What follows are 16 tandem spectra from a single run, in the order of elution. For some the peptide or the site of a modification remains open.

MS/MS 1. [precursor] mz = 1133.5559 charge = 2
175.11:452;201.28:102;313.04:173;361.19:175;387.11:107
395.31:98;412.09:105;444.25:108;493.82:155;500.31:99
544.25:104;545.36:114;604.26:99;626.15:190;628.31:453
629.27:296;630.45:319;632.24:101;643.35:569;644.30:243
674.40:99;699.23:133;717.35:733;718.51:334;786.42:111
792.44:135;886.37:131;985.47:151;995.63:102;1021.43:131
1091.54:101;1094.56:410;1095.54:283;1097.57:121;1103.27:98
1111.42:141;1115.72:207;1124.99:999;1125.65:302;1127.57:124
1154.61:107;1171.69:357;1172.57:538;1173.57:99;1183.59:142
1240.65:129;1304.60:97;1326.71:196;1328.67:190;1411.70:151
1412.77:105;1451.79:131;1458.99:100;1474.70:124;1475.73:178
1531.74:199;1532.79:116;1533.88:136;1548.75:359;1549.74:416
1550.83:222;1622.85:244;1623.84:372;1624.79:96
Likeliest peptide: RGTGGVDTAAVADVYDISNIDR with an M+1 precursor
Probability correct: 0.70
Annotation:
175.11 → y1 +R
604.26 → y5
717.35 → y6 +I
995.63 → y8 +YD
1094.56 → y9 +V
1622.85 → y15
643.35 → b7
886.37 → b10 +TAA
985.47 → b11 +V
1171.69 → b13 +AD
1548.75 → b16 +VYD
1154.61 → b13-NH3
1531.74 → b16-NH3
500.31 → a6
1124.99 → prec-NH3^2+
644.30 → b7 isotope
718.51 → y6 isotope
1095.54 → y9 isotope
1532.79 → b16-NH3 isotope
1549.74 → b16 isotope

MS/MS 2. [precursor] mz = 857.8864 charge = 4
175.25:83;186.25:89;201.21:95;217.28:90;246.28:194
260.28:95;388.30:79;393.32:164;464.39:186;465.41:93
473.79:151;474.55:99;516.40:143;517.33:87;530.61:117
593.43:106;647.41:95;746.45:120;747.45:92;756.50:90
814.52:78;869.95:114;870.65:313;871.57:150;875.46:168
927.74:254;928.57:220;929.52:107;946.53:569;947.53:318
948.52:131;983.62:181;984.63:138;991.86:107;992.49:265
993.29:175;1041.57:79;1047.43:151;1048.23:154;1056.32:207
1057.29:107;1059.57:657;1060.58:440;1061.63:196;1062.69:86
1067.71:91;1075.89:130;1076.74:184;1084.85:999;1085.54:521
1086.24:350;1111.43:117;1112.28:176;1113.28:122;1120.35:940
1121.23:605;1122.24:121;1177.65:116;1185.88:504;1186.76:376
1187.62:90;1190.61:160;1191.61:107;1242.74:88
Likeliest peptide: none found

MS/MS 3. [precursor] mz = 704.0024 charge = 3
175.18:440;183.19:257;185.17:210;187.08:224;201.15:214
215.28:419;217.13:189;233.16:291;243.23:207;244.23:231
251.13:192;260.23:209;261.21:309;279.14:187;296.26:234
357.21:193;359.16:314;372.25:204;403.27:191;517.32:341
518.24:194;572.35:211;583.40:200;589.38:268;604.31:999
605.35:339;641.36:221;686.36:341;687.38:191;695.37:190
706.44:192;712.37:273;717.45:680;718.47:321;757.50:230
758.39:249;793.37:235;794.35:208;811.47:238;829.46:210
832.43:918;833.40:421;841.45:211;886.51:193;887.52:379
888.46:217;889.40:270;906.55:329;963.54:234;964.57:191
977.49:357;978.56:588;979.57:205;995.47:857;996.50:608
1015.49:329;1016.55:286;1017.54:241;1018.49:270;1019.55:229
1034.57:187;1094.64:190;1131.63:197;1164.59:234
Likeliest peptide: GTGGVDTAAVADVYDISNIDR with an M+1 precursor
Probability correct: 0.35
Lower-ranked matches: GTGGVDTAAVADVYDISN[Deamidated]IDR, 0.10
Deamidation and a 13C precursor both add about 1 Da.
Annotation for the first candidate:
175.18 → y1 +R
403.27 → y3 +ID
517.32 → y4 +N
604.31 → y5 +S
717.45 → y6 +I
359.16 → y6^2+
832.43 → y7 +D
995.47 → y8 +Y
1094.64 → y9 +V
372.25 → b5
829.46 → b10
1015.49 → b12 +AD
712.37 → b9-H2O
718.47 → y6 isotope
833.40 → y7 isotope
996.50 → y8 isotope

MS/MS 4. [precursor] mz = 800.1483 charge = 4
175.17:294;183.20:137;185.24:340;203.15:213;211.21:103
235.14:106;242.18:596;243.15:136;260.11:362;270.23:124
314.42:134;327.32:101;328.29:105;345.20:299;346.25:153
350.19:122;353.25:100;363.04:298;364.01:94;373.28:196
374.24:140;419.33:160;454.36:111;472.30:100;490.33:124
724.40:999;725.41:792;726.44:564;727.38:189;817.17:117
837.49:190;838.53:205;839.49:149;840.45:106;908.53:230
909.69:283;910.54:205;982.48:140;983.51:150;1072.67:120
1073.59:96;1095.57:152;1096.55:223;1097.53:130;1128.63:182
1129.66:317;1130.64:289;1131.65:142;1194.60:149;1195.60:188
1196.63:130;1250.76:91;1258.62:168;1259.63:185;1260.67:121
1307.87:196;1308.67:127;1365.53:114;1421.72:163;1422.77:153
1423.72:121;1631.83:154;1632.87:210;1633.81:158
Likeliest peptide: not identified

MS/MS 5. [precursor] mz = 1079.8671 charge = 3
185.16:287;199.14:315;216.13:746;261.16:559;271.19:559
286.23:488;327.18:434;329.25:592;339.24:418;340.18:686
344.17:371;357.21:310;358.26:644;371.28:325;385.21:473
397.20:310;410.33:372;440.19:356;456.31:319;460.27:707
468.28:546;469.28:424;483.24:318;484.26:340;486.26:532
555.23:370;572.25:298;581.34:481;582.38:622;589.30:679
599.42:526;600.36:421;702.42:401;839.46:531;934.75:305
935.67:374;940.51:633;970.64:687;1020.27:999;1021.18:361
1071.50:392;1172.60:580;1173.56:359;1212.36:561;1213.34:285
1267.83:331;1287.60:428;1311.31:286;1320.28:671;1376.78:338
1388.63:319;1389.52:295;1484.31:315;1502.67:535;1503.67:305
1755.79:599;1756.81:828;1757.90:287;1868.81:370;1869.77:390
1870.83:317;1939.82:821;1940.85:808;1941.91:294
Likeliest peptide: AAQSQLSQGDLVVAIDGVN[Ammonia-loss]TDTMTHLEAQNK
Probability correct: 0.50
Annotation:
261.16 → y2 +NK
460.27 → y4 +AQ
589.30 → y5 +E
702.42 → y6 +L
839.46 → y7 +H
940.51 → y8 +T
1071.50 → y9 +M
1172.60 → y10 +T
1287.60 → y11 +D
1388.63 → y12 +T
1756.81 → y16
935.67 → y17^2+ +I
1320.28 → y25^2+
1376.78 → y26^2+ +L
1484.31 → y28^2+ +SQ
271.19 → b3 +AAQ
358.26 → b4 +S
486.26 → b5 +Q
599.42 → b6 +L
371.28 → y3-H2O
572.25 → y5-NH3
1311.31 → y25-H2O^2+
340.18 → b4-H2O
468.28 → b5-H2O
581.34 → b6-H2O
1173.56 → y10 isotope
1389.52 → y12 isotope
1757.90 → y16 isotope

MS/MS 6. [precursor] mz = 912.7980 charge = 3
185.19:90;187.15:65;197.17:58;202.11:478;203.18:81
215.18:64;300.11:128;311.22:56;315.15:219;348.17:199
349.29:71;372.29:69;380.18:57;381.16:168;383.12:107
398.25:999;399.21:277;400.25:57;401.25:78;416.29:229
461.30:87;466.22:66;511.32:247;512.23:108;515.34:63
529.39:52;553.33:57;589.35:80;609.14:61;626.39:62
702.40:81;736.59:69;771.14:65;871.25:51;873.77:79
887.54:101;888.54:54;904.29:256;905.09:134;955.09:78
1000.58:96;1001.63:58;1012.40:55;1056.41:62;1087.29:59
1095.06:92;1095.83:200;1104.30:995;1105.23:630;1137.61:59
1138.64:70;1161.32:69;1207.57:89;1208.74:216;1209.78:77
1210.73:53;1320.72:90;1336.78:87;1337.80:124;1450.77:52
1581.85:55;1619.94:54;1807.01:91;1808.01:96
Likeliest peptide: SNITIPSDTPEMLQAHIN[Deamidated]ALQISNK
Probability correct: 0.55
Lower-ranked matches: SNITIPSDTPEMLQ[Deamidated]AHINALQISNK, 0.40
These differ only in where the modification sits.
Annotation for the first candidate:
348.17 → y3 +SNK
461.30 → y4 +I
589.35 → y5 +Q
702.40 → y6 +L
1337.80 → y12
1450.77 → y13 +L
1581.85 → y14 +M
904.29 → y16^2+ +PE
955.09 → y17^2+ +T
1056.41 → y19^2+ +SD
1104.30 → y20^2+ +P
1161.32 → y21^2+ +I
202.11 → b2 +SN
315.15 → b3 +I
416.29 → b4 +T
529.39 → b5 +I
626.39 → b6 +P
1320.72 → y12-NH3
1095.83 → y20-H2O^2+
185.19 → b2-NH3
398.25 → b4-H2O
511.32 → b5-H2O
1137.61 → b11-H2O
512.23 → b5-H2O isotope

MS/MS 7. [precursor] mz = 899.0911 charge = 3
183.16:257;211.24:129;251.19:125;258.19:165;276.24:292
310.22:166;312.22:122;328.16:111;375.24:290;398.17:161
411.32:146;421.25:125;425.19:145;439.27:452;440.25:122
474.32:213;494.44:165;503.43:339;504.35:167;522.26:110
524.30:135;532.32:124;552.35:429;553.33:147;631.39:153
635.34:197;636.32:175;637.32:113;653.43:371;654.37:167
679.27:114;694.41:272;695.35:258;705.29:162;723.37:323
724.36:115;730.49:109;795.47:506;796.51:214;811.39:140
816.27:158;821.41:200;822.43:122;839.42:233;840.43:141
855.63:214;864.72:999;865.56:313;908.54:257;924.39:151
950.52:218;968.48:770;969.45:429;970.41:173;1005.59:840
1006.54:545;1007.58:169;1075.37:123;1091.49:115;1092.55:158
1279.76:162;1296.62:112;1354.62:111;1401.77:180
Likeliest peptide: DSVHLTWEPPDDD[Dehydrated]GGSPLTGYVVEK
Probability correct: 0.25
Lower-ranked matches: DSVHLTWEPPDD[Dehydrated]DGGSPLTGYVVEK, 0.25; DSVHLTWEPPD[Dehydrated]DDGGSPLTGYVVEK, 0.25; DSVHLTWEPPDDDGGS[Dehydrated]PLTGYVVEK, 0.10
These differ only in where the modification sits.
Annotation for the first candidate:
276.24 → y2 +EK
375.24 → y3 +V
474.32 → y4 +V
694.41 → y6 +GY
795.47 → y7 +T
908.54 → y8 +L
1005.59 → y9 +P
503.43 → y9^2+
1092.55 → y10 +S
816.27 → y16^2+
864.72 → y17^2+ +P
439.27 → b4
552.35 → b5 +L
653.43 → b6 +T
839.42 → b7 +W
968.48 → b8 +E
258.19 → y2-H2O
855.63 → y17-H2O^2+
421.25 → b4-H2O
635.34 → b6-H2O
821.41 → b7-H2O
811.39 → a7
524.30 → a5 or b9-H2O^2+
440.25 → b4 isotope
553.33 → b5 isotope
654.37 → b6 isotope
796.51 → y7 isotope
822.43 → b7-H2O isotope
840.43 → b7 isotope
969.45 → b8 isotope
1006.54 → y9 isotope

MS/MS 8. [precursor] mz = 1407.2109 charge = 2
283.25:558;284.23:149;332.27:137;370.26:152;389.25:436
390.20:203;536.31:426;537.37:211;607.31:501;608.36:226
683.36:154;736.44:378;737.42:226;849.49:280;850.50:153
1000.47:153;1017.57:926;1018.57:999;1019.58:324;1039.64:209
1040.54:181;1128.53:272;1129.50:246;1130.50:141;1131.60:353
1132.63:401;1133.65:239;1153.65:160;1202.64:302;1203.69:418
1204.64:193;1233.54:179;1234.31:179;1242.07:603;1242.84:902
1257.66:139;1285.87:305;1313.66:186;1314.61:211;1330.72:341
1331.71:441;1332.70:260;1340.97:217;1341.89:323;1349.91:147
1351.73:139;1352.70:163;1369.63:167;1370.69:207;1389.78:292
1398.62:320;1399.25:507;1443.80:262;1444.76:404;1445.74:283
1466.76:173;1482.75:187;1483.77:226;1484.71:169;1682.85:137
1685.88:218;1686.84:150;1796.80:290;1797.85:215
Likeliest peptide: DQSPGKGTLEDQ[Deamidated]IIQANPALEAFGNAK
Probability correct: 0.40
Lower-ranked matches: DQSPGKGTLEDQIIQAN[Deamidated]PALEAFGNAK, 0.25; DQSPGKGTLEDQIIQ[Deamidated]ANPALEAFGNAK, 0.20
These differ only in where the modification sits.
Annotation for the first candidate:
332.27 → y3 +NAK
389.25 → y4 +G
536.31 → y5 +F
607.31 → y6 +A
736.44 → y7 +E
849.49 → y8 +L
1017.57 → y10 +PA
1131.60 → y11 +N
1202.64 → y12 +A
1330.72 → y13 +Q
1443.80 → y14 +I
1685.88 → y16 +Q[Deamidated]I
1285.87 → y25^2+
1349.91 → y26^2+ +Q
1128.53 → b11
1257.66 → b12 +Q[Deamidated]
1370.69 → b13 +I
1483.77 → b14 +I
1682.85 → b16 +QA
1796.80 → b17 +N
1039.64 → b20^2+ +PAL
1000.47 → y10-NH3
1313.66 → y13-NH3
1352.70 → b13-H2O
1466.76 → b14-NH3
1242.07 → y24^2+ or b24^2+
1398.62 → prec-H2O^2+
608.36 → y6 isotope
737.42 → y7 isotope
850.50 → y8 isotope
1129.50 → b11 isotope
1484.71 → b14 isotope
1686.84 → y16 isotope
1797.85 → b17 isotope

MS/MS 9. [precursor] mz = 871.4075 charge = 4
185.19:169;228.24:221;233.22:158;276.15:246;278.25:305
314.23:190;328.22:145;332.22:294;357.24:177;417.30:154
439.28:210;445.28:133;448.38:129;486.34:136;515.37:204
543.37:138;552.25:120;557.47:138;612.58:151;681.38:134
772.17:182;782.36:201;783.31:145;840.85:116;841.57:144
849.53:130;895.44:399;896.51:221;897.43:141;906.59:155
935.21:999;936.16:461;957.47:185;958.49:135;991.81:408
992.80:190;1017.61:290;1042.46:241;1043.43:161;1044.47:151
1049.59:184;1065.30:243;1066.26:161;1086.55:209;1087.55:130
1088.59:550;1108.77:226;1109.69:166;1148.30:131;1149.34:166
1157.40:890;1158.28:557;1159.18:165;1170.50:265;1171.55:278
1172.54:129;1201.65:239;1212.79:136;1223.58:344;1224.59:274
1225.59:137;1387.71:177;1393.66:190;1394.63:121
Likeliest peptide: FRC[Trioxidation]PETLFQPSFIGMESAGIHETTYNSIMK
Probability correct: 0.85
Annotation:
278.25 → y2 +MK
957.47 → y8
1086.55 → y9 +E
1223.58 → y10 +H
1393.66 → y12 +GI
840.85 → y15^2+ +ESA
906.59 → y16^2+ +M
935.21 → y17^2+ +G
991.81 → y18^2+ +I
1108.77 → y20^2+ +SF
1157.40 → y21^2+ +P
228.24 → b3^2+ +FRC[Trioxidation]
552.25 → b4 +P
681.38 → b5 +E
782.36 → b6 +T
895.44 → b7 +L
448.38 → b7^2+
1042.46 → b8 +F
1170.50 → b9 +Q
276.15 → a2
1065.30 → y19^2+ or b19-H2O^2+
896.51 → b7 isotope
958.49 → y8 isotope
1043.43 → b8 isotope
1087.55 → y9 isotope
1224.59 → y10 isotope
1394.63 → y12 isotope

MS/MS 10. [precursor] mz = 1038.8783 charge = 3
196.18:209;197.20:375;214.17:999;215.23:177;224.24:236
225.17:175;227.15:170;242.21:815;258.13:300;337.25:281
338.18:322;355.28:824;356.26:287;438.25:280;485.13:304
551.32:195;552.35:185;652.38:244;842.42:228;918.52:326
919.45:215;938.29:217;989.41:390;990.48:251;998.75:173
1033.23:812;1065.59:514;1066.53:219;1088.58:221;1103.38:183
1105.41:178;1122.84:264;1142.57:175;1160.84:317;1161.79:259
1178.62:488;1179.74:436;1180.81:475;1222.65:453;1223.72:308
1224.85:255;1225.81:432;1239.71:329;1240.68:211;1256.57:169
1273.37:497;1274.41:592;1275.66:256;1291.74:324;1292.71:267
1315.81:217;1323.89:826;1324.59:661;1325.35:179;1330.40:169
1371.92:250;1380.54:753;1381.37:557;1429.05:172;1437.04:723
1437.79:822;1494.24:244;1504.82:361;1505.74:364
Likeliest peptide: QLLLTADDRVN[Deamidated]PC[Carbamidomethyl]IGGVILFHETLYQK
Probability correct: 0.75
Annotation:
438.25 → y3 +YQK
551.32 → y4 +L
652.38 → y5 +T
918.52 → y7 +HE
1065.59 → y8 +F
1178.62 → y9 +L
1291.74 → y10 +I
1504.82 → y13 +GGV
938.29 → y16^2+ +PC[Carbamidomethyl]I
1180.81 → y20^2+
1324.59 → y23^2+ +TAD
1380.54 → y24^2+ +L
1437.04 → y25^2+ +L
1494.24 → y26^2+ +L
242.21 → b2 +QL
355.28 → b3 +L
1371.92 → y24-H2O^2+
224.24 → b2-H2O
337.25 → b3-H2O
1222.65 → b11-H2O
1330.40 → b24-H2O^2+
214.17 → a2
1033.23 → prec-H2O^3+
356.26 → b3 isotope
919.45 → y7 isotope
1066.53 → y8 isotope
1179.74 → y9 isotope
1223.72 → b11-H2O isotope
1292.71 → y10 isotope
1505.74 → y13 isotope

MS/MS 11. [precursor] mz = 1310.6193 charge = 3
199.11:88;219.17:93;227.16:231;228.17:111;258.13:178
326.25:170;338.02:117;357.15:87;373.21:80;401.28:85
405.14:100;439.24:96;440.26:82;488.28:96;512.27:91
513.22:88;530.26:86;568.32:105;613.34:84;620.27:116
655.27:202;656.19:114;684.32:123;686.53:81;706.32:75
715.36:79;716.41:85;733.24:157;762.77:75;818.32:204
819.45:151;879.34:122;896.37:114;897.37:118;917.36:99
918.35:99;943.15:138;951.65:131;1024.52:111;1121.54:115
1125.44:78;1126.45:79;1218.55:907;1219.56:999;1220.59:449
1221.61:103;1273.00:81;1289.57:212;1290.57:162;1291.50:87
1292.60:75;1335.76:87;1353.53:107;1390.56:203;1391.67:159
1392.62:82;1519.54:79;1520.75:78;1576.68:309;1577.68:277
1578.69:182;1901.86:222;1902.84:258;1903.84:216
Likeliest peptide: SQQEM[Oxidation]LYQTQ[Deamidated]VTAFVQEPKVGETAPGFVYSEYEK with an M+1 precursor
Probability correct: 0.40
Lower-ranked matches: SQQEM[Oxidation]LYQTQVTAFVQ[Deamidated]EPKVGETAPGFVYSEYEK with an M+1 precursor, 0.15; SQQEM[Oxidation]LYQTQVTAFVQEPKVGETAPGFVYSEYEK with an M+2 precursor, 0.15; SQQEM[Oxidation]LYQ[Deamidated]TQVTAFVQEPKVGETAPGFVYSEYEK with an M+1 precursor, 0.15
Deamidation and a 13C precursor both add about 1 Da.
Annotation for the first candidate:
439.24 → y3 +YEK
568.32 → y4 +E
655.27 → y5 +S
818.32 → y6 +Y
917.36 → y7 +V
1121.54 → y9 +GF
1218.55 → y10 +P
1289.57 → y11 +A
1390.56 → y12 +T
1519.54 → y13 +E
1576.68 → y14 +G
620.27 → b5
733.24 → b6 +L
896.37 → b7 +Y
1024.52 → b8 +Q
1125.44 → b9 +T
1353.53 → b11 +Q[Deamidated]V
258.13 → y2-H2O
199.11 → b2-NH3
715.36 → b6-H2O
879.34 → b7-NH3
656.19 → y5 isotope
1290.57 → y11 isotope
1391.67 → y12 isotope
1577.68 → y14 isotope

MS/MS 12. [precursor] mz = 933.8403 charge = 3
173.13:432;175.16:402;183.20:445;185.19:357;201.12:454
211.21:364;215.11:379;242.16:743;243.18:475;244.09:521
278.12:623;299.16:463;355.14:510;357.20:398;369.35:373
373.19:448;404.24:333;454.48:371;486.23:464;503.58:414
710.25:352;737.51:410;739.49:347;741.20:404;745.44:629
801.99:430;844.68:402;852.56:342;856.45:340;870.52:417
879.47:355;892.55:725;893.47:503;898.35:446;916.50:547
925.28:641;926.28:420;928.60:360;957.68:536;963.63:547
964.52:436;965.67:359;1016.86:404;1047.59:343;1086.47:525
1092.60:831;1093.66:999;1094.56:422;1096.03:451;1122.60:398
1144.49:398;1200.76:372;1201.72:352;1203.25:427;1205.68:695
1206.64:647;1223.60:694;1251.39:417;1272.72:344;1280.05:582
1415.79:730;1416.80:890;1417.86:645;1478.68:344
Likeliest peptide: IQGTLEDQIISANPLLEAFGNAKTVR with an M+1 precursor
Probability correct: 0.70
Lower-ranked matches: IQGTLEDQ[Deamidated]IISANPLLEAFGNAKTVR, 0.10; IQGTLEDQIISAN[Deamidated]PLLEAFGNAKTVR, 0.05
Annotation for the first candidate:
175.16 → y1 +R
745.44 → y7
892.55 → y8 +F
963.63 → y9 +A
1092.60 → y10 +E
1205.68 → y11 +L
1415.79 → y13 +PL
844.68 → y16^2+ +SAN
957.68 → y18^2+ +II
242.16 → b2 +IQ
299.16 → b3 +G
741.20 → b14^2+
893.47 → y8 isotope
1206.64 → y11 isotope

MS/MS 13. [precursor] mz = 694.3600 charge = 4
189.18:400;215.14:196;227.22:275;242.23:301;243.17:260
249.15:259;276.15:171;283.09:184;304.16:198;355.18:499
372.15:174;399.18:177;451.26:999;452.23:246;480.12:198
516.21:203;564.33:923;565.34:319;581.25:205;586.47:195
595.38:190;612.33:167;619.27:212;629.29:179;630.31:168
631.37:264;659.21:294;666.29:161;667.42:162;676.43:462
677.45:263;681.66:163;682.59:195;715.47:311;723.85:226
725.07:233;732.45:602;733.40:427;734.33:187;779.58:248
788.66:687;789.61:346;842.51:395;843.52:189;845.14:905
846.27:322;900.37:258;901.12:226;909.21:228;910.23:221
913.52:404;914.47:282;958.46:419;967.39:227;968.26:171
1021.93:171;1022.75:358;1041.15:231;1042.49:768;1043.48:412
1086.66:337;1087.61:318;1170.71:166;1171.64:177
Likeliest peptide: IKIEFTPEQIEEFKEAFMLFDR[Methyl]
Probability correct: 0.70
Lower-ranked matches: IKIEFTPEQIEEFKEAFMLFD[Methyl]R, 0.20
These differ only in where the modification sits.
Annotation for the first candidate:
189.18 → y1 +R[Methyl]
304.16 → y2 +D
451.26 → y3 +F
564.33 → y4 +L
842.51 → y6 +FM
913.52 → y7 +A
1042.49 → y8 +E
1170.71 → y9 +K
723.85 → y11^2+ +EF
788.66 → y12^2+ +E
845.14 → y13^2+ +I
909.21 → y14^2+ +Q
1021.93 → y16^2+ +PE
242.23 → b2 +IK
355.18 → b3 +I
631.37 → b5 +EF
732.45 → b6 +T
958.46 → b8 +PE
1086.66 → b9 +Q
779.58 → y12-H2O^2+
715.47 → y17^3+ or b6-NH3
452.23 → y3 isotope
565.34 → y4 isotope
843.52 → y6 isotope
914.47 → y7 isotope
1043.48 → y8 isotope

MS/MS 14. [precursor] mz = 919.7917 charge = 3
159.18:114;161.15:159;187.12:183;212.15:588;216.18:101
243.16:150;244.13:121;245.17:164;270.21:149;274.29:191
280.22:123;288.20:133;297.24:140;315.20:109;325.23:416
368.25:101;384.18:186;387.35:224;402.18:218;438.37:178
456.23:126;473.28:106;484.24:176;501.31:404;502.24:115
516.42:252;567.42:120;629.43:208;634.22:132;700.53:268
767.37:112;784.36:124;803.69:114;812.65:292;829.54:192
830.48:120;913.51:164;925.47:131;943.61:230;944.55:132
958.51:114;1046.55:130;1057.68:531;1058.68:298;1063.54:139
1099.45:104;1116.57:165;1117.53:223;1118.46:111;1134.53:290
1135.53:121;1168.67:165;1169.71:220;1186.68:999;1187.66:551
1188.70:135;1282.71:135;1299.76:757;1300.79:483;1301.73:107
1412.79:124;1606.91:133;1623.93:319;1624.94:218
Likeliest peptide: none found

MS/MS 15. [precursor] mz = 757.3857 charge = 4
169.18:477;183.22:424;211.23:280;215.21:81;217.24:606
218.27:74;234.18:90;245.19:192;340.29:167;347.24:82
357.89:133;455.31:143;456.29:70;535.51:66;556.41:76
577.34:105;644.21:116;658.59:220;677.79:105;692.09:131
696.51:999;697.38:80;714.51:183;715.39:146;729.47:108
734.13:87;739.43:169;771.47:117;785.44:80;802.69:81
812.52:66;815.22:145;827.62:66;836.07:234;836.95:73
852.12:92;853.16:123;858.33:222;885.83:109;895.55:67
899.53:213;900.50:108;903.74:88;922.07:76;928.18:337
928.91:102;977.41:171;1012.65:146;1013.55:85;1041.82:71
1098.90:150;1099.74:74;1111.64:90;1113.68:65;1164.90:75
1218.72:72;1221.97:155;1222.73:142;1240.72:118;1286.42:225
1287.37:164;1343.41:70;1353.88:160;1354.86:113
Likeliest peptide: IMPLEDMNEFTTHILEVINAHMVLSK with an M+1 precursor
Probability correct: 0.75
Lower-ranked matches: IMPLEDMN[Deamidated]EFTTHILEVINAHMVLSK, 0.10
Deamidation and a 13C precursor both add about 1 Da.
Annotation for the first candidate:
234.18 → y2 +SK
347.24 → y3 +L
577.34 → y5 +MV
714.51 → y6 +H
357.89 → y6^2+
785.44 → y7 +A
899.53 → y8 +N
1012.65 → y9 +I
1111.64 → y10 +V
1240.72 → y11 +E
1353.88 → y12 +L
734.13 → y13^2+ +I
802.69 → y14^2+ +H
535.51 → y14^3+
853.16 → y15^2+ +T
903.74 → y16^2+ +T
977.41 → y17^2+ +F
1041.82 → y18^2+ +E
1098.90 → y19^2+ +N
1221.97 → y21^2+ +DM
1286.42 → y22^2+ +E
928.18 → y24^3+ +PL
245.19 → b2 +IM
455.31 → b4 +PL
696.51 → y6-H2O
812.52 → b7-H2O
771.47 → b13-H2O^2+
217.24 → a2
697.38 → y6-H2O isotope
900.50 → y8 isotope
1013.55 → y9 isotope
1354.86 → y12 isotope

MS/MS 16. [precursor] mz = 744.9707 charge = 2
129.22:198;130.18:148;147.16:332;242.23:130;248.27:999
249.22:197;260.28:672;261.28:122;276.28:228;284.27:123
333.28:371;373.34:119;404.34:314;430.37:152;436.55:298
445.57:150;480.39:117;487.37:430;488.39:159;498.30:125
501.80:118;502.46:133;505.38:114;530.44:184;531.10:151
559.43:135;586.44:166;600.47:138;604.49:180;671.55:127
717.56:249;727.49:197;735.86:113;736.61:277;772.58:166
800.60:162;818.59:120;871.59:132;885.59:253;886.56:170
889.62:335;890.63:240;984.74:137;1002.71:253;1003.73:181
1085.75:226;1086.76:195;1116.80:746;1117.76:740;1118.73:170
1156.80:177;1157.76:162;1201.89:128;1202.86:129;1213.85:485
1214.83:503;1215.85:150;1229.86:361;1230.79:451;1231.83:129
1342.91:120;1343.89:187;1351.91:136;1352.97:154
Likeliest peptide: KHGT[Dehydrated]VVLTALGGILK
Probability correct: 0.85
Annotation:
147.16 → y1 +K
260.28 → y2 +L
373.34 → y3 +I
430.37 → y4 +G
487.37 → y5 +G
600.47 → y6 +L
671.55 → y7 +A
772.58 → y8 +T
885.59 → y9 +L
984.74 → y10 +V
505.38 → b5
604.49 → b6 +V
717.56 → b7 +L
818.59 → b8 +T
889.62 → b9 +A
445.57 → b9^2+
1002.71 → b10 +L
530.44 → b11^2+ +G
1116.80 → b12 +G
1229.86 → b13 +I
1342.91 → b14 +L
129.22 → y1-H2O
242.23 → y2-H2O
1343.89 → y14-NH3
248.27 → b2-H2O
586.44 → b6-H2O
800.60 → b8-H2O
871.59 → b9-H2O
886.56 → y9 isotope
890.63 → b9 isotope
1003.73 → b10 isotope

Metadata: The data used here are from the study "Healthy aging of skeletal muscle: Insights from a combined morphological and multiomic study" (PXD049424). The origin of the sample is Homo sapiens. Recorded for this sample: material: skeletal muscle biopsy; clinical group: healthy (no neuromuscular disorder); extract: whole tissue protein lysate, tryptic digest. Digestion: trypsin. Acquisition: HCD on Orbitrap Fusion Lumos. Low-resolution MS/MS; allow 0.5 m/z on fragment masses.